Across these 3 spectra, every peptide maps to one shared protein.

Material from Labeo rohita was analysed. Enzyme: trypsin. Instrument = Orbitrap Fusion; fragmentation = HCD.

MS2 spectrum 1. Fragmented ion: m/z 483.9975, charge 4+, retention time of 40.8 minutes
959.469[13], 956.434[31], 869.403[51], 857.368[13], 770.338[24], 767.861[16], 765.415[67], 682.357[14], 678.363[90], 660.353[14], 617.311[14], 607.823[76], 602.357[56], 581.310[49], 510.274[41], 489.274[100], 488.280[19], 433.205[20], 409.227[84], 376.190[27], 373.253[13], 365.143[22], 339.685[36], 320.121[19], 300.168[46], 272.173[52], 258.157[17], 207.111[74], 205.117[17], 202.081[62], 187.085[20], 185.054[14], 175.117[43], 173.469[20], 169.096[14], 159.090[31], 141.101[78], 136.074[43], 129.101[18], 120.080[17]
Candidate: LWVTRPEGNDSPATPHR
Est. probability: 0.99
Labelled peaks:
ion	m/z
y6	678.363
y3	409.227
a2	272.173
y5	581.310
b2	300.168
y1	175.117
y4	510.274
y6²⁺	339.685
Imm-W	159.090
y3²⁺	205.117
y14²⁺	767.861
y6-H2O	660.353

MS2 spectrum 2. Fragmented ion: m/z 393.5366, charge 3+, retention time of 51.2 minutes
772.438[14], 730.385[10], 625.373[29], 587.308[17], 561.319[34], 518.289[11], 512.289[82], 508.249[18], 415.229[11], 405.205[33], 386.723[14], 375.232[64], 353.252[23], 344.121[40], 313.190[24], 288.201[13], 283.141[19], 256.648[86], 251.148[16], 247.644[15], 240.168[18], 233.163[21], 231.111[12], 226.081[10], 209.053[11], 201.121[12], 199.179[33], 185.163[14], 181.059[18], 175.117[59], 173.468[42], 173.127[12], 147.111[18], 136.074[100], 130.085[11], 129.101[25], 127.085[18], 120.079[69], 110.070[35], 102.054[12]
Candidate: ENYFIHSLR
Est. probability: 0.99
Labelled peaks:
ion	m/z
Imm-Y	136.074
y4²⁺	256.648
y4	512.289
Imm-F	120.079
y3	375.232
y1	175.117
Imm-H	110.070
y5	625.373
y5²⁺	313.190
IH internal	251.148
y4-H2O²⁺	247.644
y6	772.438
y6²⁺	386.723
y2	288.201
a1	102.054
SL internal	201.121
SL-CO internal	173.127
b2-H2O	226.081

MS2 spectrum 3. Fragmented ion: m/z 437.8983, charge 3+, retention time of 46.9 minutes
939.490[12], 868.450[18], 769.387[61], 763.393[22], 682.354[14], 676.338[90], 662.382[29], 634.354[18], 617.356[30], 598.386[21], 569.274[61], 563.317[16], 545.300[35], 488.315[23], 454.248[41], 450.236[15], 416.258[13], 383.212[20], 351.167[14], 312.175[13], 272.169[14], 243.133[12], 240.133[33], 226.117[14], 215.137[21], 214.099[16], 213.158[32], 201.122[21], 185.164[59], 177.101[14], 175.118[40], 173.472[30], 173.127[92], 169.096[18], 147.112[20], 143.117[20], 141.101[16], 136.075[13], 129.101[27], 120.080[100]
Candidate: FGPAAVSIDAAHR
Est. probability: 0.99
Labelled peaks:
ion	m/z
Imm-F	120.080
y7	769.387
y5	569.274
y4	454.248
y1	175.118
PAA internal	240.133
y3	383.212
y8	868.450
a2	177.101
GPA internal	226.117
y6	682.354
y2	312.175
y9	939.490

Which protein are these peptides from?
Digestive cysteine ase 2-like protein (ROHU_020728, A0A498MW15).